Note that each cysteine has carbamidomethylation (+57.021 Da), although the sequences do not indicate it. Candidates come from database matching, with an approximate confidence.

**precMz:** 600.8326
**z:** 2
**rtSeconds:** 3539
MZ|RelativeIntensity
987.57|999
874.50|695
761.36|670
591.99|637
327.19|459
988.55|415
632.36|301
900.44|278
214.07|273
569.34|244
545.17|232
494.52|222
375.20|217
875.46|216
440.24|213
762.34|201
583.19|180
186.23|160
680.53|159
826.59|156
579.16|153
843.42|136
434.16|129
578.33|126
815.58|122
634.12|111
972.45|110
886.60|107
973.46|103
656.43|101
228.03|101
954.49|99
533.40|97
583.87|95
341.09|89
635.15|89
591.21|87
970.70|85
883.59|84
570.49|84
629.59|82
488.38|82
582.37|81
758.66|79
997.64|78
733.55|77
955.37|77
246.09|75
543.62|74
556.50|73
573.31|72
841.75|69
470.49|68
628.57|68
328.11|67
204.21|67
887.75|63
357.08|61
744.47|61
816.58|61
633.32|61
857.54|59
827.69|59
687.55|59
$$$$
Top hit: NVLIESGIGNGK [0.99]
Monoisotopic mass: 1199.6510 Da
Precursor mass error: -0.3 ppm
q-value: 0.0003
Protein match: Glyoxylase-like metal-dependent hydrolase (Beta-lactamase superfamily II) (HNR31_000605, A0A7V9Z4K3)
Protein positions: 62-73
Taxon: Thermaerobacillus caldiproteolyticus
Peak labels:
m/z 186.23: a2 or y2-18
m/z 204.21: y2
m/z 214.07: b2
m/z 327.19: b3
m/z 375.20: y4
m/z 440.24: b4
m/z 488.38: y5
m/z 494.52: y10^2
m/z 545.17: y6
m/z 569.34: b5
m/z 570.49: b5 iso1
m/z 591.99: precursor-18^2
m/z 632.36: y7
m/z 633.32: y7 iso1
m/z 656.43: b6
m/z 744.47: y8-17
m/z 761.36: y8
m/z 762.34: y8 iso1
m/z 826.59: b8
m/z 827.69: b8 iso1
m/z 857.54: y9-17
m/z 874.50: y9
m/z 875.46: y9 iso1
m/z 883.59: b9
m/z 987.57: y10
m/z 988.55: y10 iso1
m/z 997.64: b10

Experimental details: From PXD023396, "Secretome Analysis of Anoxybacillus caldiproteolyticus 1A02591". The material is from Thermaerobacillus caldiproteolyticus. Cleavage enzyme: trypsin. Mass spectrometer LTQ Orbitrap Elite, fragmentation CID. Expect fragment mass errors of up to 0.5 m/z.